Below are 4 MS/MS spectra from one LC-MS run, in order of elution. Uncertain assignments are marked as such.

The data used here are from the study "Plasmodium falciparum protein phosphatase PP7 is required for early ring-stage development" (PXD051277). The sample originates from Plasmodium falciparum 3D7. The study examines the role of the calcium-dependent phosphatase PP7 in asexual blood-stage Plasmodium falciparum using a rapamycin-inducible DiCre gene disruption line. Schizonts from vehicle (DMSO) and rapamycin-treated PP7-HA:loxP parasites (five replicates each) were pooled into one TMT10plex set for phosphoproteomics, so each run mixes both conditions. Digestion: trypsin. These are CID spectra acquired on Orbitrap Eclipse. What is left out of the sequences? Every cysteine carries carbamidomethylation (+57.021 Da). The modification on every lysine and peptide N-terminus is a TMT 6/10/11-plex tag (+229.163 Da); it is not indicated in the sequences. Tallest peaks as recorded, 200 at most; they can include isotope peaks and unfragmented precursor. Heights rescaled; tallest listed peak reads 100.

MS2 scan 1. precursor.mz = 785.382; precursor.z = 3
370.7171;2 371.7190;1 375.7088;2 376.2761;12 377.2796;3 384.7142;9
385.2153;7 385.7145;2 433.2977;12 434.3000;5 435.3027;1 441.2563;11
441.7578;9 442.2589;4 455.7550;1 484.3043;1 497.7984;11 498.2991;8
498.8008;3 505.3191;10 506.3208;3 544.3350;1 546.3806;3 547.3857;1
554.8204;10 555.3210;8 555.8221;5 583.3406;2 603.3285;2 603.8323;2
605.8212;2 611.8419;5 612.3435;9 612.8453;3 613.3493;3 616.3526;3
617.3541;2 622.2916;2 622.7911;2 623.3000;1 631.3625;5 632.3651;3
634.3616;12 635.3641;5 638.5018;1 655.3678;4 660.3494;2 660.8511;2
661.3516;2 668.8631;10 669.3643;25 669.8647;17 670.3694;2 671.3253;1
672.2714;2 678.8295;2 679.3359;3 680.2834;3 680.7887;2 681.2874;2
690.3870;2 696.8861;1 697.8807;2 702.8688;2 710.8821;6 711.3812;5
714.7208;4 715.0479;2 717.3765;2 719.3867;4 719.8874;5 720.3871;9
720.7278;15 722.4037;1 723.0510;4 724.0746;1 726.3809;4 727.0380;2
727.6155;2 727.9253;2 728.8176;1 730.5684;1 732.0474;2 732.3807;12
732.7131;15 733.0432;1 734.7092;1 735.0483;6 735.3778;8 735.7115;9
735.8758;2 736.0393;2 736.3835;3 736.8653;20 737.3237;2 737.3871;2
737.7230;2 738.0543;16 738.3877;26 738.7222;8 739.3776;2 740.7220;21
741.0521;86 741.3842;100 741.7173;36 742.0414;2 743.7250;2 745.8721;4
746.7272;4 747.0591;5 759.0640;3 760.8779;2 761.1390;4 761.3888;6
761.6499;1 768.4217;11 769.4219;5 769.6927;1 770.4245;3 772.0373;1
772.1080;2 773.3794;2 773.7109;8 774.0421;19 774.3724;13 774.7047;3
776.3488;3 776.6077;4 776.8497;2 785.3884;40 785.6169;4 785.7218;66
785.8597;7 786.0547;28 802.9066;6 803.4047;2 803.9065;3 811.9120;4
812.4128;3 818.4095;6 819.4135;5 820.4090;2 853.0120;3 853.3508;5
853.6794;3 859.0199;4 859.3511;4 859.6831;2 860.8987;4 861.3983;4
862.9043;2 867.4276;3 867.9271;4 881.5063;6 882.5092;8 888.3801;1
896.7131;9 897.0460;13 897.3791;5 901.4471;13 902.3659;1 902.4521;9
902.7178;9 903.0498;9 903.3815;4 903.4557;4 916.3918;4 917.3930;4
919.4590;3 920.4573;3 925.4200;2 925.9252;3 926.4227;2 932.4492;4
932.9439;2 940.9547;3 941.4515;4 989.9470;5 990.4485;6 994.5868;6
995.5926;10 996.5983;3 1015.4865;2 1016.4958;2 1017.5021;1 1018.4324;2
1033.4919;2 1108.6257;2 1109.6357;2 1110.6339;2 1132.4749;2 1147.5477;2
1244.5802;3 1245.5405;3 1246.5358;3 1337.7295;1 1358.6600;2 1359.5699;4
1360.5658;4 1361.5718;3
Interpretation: LNSSHIINNN(deam)TS(ph)DEEK
Confidence: 0.40
Next best: LNSSHIINNNTS(ph)DEEK with an M+1 precursor (prob. 0.25); LNSSHIINN(deam)NTS(ph)DEEK (prob. 0.20)
Neutral mass: 2353.124 Da
Assignments (best match): 375.7088 b5-H2O^2, 376.2761 y1, 377.2796 y1 M+1, 384.7142 b5^2, 385.2153 b5^2 M+1, 385.7145 b5^2 M+2, 441.2563 b6^2, 441.7578 b6^2 M+1, 442.2589 b6^2 M+2, 497.7984 b7^2, 498.2991 b7^2 M+1, 498.8008 b7^2 M+2, 505.3191 y2, 506.3208 y2 M+1, 544.3350 b3, 554.8204 b8^2, 555.3210 b8^2 M+1, 555.8221 b8^2 M+2, 603.3285 b9-NH3^2, 603.8323 b9-NH3^2 M+1, 611.8419 b9^2, 616.3526 y3-H2O, 617.3541 y3-H2O M+1, 631.3625 b4, 632.3651 b4 M+1, 634.3616 y3, 635.3641 y3 M+1, 660.3494 b10-H2O^2, 660.8511 b10-H2O^2 M+1, 661.3516 b10-H2O^2 M+2, 672.2714 y9-NH3^2, 737.3237 y10^2, 768.4217 b5, 769.4219 b5 M+1, 770.4245 b5 M+2, 818.4095 y5-H3PO4, 819.4135 y5-H3PO4 M+1, 860.8987 b13^2, 861.3983 b13^2 M+1, 881.5063 b6, 916.3918 y5, 917.3930 y5 M+1, 919.4590 y6-H3PO4, 920.4573 y6-H3PO4 M+1, 925.4200 b14^2, 925.9252 b14^2 M+1, 926.4227 b14^2 M+2, 940.9547 b15-H3PO4^2, 941.4515 b15-H3PO4^2 M+1, 994.5868 b7, 1108.6257 b8, 1109.6357 b8 M+1, 1110.6339 b8 M+2

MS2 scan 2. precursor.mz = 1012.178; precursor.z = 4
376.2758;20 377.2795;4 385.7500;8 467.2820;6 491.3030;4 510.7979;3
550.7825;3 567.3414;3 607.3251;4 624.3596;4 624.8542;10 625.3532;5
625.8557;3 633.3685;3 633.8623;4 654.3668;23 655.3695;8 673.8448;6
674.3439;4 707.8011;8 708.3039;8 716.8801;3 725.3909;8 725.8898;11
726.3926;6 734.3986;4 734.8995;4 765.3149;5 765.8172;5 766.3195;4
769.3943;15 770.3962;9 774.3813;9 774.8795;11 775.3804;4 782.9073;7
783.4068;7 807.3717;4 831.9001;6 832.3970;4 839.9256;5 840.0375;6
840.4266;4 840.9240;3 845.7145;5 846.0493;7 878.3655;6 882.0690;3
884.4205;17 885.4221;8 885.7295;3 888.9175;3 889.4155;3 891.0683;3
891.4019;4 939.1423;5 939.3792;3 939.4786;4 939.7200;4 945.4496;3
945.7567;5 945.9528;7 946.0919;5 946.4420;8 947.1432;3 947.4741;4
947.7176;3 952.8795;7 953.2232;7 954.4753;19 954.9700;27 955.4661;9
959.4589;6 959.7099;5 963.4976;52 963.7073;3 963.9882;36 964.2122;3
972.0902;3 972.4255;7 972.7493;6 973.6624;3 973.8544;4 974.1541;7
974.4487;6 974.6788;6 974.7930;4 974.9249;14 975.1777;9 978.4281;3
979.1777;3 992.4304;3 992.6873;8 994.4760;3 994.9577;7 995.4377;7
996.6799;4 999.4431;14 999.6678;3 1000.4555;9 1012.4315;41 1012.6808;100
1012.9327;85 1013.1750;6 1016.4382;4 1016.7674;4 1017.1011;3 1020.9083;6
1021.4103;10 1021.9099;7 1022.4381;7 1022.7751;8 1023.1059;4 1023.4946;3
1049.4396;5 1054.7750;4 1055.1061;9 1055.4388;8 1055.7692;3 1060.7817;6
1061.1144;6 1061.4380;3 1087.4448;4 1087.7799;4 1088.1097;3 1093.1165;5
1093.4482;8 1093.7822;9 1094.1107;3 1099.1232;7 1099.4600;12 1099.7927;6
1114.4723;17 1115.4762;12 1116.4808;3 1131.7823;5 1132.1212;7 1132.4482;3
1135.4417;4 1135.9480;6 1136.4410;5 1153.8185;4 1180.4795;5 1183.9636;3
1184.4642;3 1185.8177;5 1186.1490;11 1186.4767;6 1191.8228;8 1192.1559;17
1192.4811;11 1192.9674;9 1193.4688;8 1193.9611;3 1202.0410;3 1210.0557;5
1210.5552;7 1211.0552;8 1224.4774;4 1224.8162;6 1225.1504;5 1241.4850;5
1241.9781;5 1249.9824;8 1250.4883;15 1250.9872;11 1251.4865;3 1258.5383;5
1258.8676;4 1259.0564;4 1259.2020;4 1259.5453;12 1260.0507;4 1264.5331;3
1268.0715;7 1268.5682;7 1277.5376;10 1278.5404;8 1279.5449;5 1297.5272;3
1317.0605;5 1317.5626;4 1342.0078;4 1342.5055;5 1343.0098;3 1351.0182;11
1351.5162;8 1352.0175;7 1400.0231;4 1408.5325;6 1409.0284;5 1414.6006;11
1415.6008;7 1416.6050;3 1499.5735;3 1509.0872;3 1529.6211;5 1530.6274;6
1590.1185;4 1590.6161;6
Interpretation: KNSYSLNS(ph)DN(deam)NNDHMQDDHYDDDDYDK
Confidence: 0.70
Next best: KNSYSLNS(ph)DNN(deam)NDHMQDDHYDDDDYDK (prob. 0.05); KNSYSLN(deam)S(ph)DNNNDHMQDDHYDDDDYDK (prob. 0.05)
Neutral mass: 4044.683 Da
Assignments (best match): 376.2758 y1, 377.2795 y1 M+1, 385.7500 b3-H2O^2, 467.2820 b4-H2O^2, 491.3030 y2, 510.7979 b5-H2O^2, 567.3414 b6-H2O^2, 624.3596 b7-H2O^2, 624.8542 b7-NH3^2, 625.3532 b7-NH3^2 M+1, 625.8557 b7-NH3^2 M+2, 633.3685 b7^2, 654.3668 y3, 655.3695 y3 M+1, 707.8011 y9^2, 708.3039 y9^2 M+1, 725.3909 b9-H3PO4^2, 725.8898 b9-H3PO4^2 M+1, 726.3926 b9-H3PO4^2 M+2, 765.3149 y10^2, 765.8172 y10^2 M+1, 766.3195 y10^2 M+2, 769.3943 y4, 770.3962 y4 M+1, 774.3813 b9^2, 774.8795 b9^2 M+1, 775.3804 b9^2 M+2, 782.9073 b10-H3PO4^2, 783.4068 b10-H3PO4^2 M+1, 831.9001 b10^2, 832.3970 b10^2 M+1, 839.9256 b11-H3PO4^2, 840.4266 b11-H3PO4^2 M+1, 840.9240 b11-H3PO4^2 M+2, 884.4205 y5, 885.4221 y5 M+1, 888.9175 b11^2, 889.4155 b11^2 M+1, 999.4431 y6, 1020.9083 y14^2, 1021.4103 y14^2 M+1, 1021.9099 y14^2 M+2, 1054.7750 b22^3, 1055.1061 b22^3 M+1, 1055.4388 b22^3 M+2, 1055.7692 b22^3 M+3, 1093.1165 b23^3, 1093.4482 b23^3 M+1, 1093.7822 b23^3 M+2, 1094.1107 b23^3 M+3, 1114.4723 y7, 1115.4762 y7 M+1, 1116.4808 y7 M+2, 1135.4417 y16^2, 1135.9480 y16^2 M+1, 1136.4410 y16^2 M+2, 1183.9636 y17-NH3^2, 1184.4642 y17-NH3^2 M+1, 1185.8177 b25^3, 1186.1490 b25^3 M+1, 1186.4767 b25^3 M+2, 1210.0557 b17-H3PO4^2, 1210.5552 b17-H3PO4^2 M+1, 1211.0552 b17-H3PO4^2 M+2, 1249.9824 y18^2, 1250.4883 y18^2 M+1, 1250.9872 y18^2 M+2, 1251.4865 y18^2 M+3, 1259.0564 b17^2, 1277.5376 y8, 1278.5404 y8 M+1, 1279.5449 y8 M+2, 1342.0078 y20-H3PO4^2, 1342.5055 y20-H3PO4^2 M+1, 1343.0098 y20-H3PO4^2 M+2, 1414.6006 y9, 1415.6008 y9 M+1, 1416.6050 y9 M+2, 1529.6211 y10, 1530.6274 y10 M+1

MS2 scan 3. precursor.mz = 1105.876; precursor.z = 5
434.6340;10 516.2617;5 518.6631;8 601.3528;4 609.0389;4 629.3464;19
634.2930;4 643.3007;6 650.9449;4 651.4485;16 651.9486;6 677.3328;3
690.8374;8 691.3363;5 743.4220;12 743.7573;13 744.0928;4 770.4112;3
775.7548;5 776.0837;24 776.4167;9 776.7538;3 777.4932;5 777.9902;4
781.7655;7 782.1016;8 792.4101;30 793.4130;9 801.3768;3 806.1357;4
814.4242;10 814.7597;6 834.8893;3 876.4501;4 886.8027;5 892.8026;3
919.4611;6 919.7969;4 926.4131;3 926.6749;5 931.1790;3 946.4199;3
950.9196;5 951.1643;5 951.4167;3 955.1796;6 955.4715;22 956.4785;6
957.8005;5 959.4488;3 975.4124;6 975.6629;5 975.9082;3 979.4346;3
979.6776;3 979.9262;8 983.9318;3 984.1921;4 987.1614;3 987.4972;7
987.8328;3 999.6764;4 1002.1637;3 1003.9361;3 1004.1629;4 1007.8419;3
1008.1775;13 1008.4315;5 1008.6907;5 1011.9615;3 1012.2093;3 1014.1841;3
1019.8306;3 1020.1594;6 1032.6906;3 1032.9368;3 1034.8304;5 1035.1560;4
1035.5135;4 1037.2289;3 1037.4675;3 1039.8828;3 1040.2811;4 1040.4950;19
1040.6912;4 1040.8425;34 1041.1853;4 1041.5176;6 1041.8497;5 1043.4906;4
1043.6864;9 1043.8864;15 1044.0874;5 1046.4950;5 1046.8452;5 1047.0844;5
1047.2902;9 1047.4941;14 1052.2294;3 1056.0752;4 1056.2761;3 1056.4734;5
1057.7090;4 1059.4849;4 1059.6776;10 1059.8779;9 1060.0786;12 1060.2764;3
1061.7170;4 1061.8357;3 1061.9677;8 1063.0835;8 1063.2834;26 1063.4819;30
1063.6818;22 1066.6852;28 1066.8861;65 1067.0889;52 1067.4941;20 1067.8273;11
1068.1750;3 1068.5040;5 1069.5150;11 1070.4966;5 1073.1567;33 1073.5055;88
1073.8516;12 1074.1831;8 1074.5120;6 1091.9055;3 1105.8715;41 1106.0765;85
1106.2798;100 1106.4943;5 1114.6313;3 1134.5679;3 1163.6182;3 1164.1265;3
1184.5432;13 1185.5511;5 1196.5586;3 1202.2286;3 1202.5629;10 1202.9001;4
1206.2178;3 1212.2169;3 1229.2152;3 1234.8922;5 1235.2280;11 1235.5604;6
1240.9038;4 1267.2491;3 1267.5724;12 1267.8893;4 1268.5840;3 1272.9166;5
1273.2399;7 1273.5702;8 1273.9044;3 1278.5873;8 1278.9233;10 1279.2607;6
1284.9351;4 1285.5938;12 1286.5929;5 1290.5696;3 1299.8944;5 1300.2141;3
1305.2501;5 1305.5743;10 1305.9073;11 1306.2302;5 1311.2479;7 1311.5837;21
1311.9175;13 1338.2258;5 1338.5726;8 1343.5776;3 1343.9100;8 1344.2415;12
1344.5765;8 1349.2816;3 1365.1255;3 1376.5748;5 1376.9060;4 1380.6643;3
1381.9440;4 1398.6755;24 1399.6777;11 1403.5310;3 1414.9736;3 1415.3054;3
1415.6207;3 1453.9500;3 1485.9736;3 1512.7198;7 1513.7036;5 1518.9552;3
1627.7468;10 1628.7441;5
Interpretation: DGNIYYNDTINDS(ph)S(ph)NDDYGEDEADDGYNS(ph)RDHDKPNKK
Confidence: 0.45
Next best: DGNIYYNDTINDS(ph)S(ph)NDDYGEDEADDGY(ph)NSRDHDKPNKK (prob. 0.10); DGNIYYNDTINDS(ph)SNDDYGEDEADDGY(ph)NS(ph)RDHDKPNKK (prob. 0.05); DGNIYYNDTINDSS(ph)NDDYGEDEADDGY(ph)NS(ph)RDHDKPNKK (prob. 0.05)
Neutral mass: 5524.344 Da
Assignments (best match): 434.6340 y5^3, 516.2617 b3, 518.6631 y7^3, 601.3528 a4, 609.0389 y9^3, 629.3464 b4, 651.4485 y5^2, 651.9486 y5^2 M+1, 776.0837 y13^3, 776.4167 y13^3 M+1, 776.7538 y13^3 M+2, 777.4932 y7^2, 777.9902 y7^2 M+1, 792.4101 b5, 793.4130 b5 M+1, 814.4242 y14^3, 814.7597 y14^3 M+1, 876.4501 y16^3, 919.4611 y17^3, 919.7969 y17^3 M+1, 955.4715 b6, 956.4785 b6 M+1, 957.8005 y18^3, 1019.8306 y20^3, 1020.1594 y20^3 M+1, 1041.5176 a7, 1069.5150 b7, 1105.8715 precursor^5, 1106.0765 precursor^5 M+1, 1106.2798 precursor^5 M+2, 1114.6313 y13-H3PO4^2, 1163.6182 y13^2, 1164.1265 y13^2 M+1, 1184.5432 b8, 1185.5511 b8 M+1, 1267.5724 b9-H2O, 1268.5840 b9-H2O M+1, 1285.5938 b9, 1286.5929 b9 M+1, 1376.5748 y28^3, 1376.9060 y28^3 M+1, 1380.6643 b10-H2O, 1398.6755 b10, 1399.6777 b10 M+1, 1512.7198 b11, 1627.7468 b12, 1628.7441 b12 M+1

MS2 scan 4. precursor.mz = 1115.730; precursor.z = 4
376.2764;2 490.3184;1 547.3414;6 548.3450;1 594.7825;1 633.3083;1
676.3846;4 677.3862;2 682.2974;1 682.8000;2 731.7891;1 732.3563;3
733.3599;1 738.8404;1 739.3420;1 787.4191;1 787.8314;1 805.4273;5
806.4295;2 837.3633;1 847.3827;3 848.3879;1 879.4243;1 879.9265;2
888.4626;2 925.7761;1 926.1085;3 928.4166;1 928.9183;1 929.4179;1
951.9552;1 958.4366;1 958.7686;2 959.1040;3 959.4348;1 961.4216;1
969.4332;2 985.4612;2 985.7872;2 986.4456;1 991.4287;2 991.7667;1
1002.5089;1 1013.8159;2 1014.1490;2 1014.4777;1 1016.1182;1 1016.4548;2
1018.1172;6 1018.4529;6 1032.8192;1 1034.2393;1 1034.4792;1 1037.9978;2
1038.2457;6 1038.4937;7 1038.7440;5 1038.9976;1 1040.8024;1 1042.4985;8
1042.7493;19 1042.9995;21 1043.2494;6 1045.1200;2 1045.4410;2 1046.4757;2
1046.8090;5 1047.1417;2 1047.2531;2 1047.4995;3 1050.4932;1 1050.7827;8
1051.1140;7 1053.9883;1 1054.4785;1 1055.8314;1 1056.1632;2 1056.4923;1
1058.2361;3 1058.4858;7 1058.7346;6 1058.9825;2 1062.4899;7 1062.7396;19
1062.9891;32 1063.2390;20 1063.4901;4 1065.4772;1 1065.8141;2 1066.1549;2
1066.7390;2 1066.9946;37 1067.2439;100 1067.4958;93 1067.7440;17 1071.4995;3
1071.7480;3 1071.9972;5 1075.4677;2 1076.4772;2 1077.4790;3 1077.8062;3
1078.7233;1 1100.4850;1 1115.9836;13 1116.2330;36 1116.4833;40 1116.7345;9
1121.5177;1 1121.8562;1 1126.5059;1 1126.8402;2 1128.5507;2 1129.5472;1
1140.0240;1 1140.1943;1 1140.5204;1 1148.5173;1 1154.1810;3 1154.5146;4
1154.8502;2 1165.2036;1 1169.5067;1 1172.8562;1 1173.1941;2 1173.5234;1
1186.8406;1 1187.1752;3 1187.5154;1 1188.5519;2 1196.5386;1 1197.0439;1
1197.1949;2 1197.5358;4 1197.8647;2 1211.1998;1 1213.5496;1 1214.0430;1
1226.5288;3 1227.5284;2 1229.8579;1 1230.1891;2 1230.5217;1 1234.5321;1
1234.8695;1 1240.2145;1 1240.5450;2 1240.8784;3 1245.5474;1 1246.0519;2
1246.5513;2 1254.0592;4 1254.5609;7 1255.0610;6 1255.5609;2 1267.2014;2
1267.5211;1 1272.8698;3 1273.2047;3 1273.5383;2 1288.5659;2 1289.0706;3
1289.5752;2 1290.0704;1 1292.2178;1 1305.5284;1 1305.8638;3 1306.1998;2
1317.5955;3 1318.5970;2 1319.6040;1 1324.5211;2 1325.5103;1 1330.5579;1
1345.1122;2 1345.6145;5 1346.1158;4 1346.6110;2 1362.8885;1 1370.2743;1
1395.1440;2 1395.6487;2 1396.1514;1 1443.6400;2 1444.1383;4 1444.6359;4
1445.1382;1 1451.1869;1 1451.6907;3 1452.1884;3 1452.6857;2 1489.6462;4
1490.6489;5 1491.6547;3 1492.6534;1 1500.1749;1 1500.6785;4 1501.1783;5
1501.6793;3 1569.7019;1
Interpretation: INCDDNNLEGDSFNVANRNDS(ph)IVLHGS(ph)NT(ph)EEGNK
Confidence: 0.85
Next best: INCDDNNLEGDS(ph)FNVANRNDSIVLHGS(ph)NT(ph)EEGNK (prob. 0.05)
Modifications: phosphorylation on S21, phosphorylation on S27 and phosphorylation on T29
Intensity explained: 17%
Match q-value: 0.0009
Neutral mass: 4458.891 Da
Assignments (best match): 376.2764 y1, 490.3184 y2, 547.3414 y3, 548.3450 y3 M+1, 676.3846 y4, 677.3862 y4 M+1, 682.2974 y10-H3PO4^2, 732.3563 b4, 733.3599 b4 M+1, 738.8404 y11-H3PO4^2, 739.3420 y11-H3PO4^2 M+1, 787.4191 y5-H2O, 787.8314 y11^2, 805.4273 y5, 806.4295 y5 M+1, 837.3633 y12^2, 847.3827 b5, 848.3879 b5 M+1, 888.4626 y6-H3PO4, 928.4166 y14-H3PO4^2, 928.9183 y14-H3PO4^2 M+1, 929.4179 y14-H3PO4^2 M+2, 961.4216 b6, 986.4456 y6, 1002.5089 y7-H3PO4, 1075.4677 b7, 1076.4772 b7 M+1, 1100.4850 y7, 1169.5067 y8-H3PO4, 1188.5519 b8, 1196.5386 b19^2, 1197.0439 b19^2 M+1, 1197.5358 b19^2 M+2, 1213.5496 y19-H3PO4^2, 1214.0430 y19-H3PO4^2 M+1, 1226.5288 y9-H3PO4, 1227.5284 y9-H3PO4 M+1, 1245.5474 b20-NH3^2, 1246.0519 b20-NH3^2 M+1, 1246.5513 b20-NH3^2 M+2, 1254.0592 b20^2, 1254.5609 b20^2 M+1, 1255.0610 b20^2 M+2, 1255.5609 b20^2 M+3, 1288.5659 b21-H3PO4^2, 1289.0706 b21-H3PO4^2 M+1, 1289.5752 b21-H3PO4^2 M+2, 1290.0704 b21-H3PO4^2 M+3, 1317.5955 b9, 1318.5970 b9 M+1, 1319.6040 b9 M+2, 1345.1122 b22-H3PO4^2, 1345.6145 b22-H3PO4^2 M+1, 1346.1158 b22-H3PO4^2 M+2, 1346.6110 b22-H3PO4^2 M+3, 1443.6400 b23^2, 1444.1383 b23^2 M+1, 1444.6359 b23^2 M+2, 1445.1382 b23^2 M+3, 1451.1869 b24-H3PO4^2, 1451.6907 b24-H3PO4^2 M+1, 1452.1884 b24-H3PO4^2 M+2, 1452.6857 b24-H3PO4^2 M+3, 1489.6462 b11, 1490.6489 b11 M+1, 1491.6547 b11 M+2, 1492.6534 b11 M+3, 1500.1749 b24^2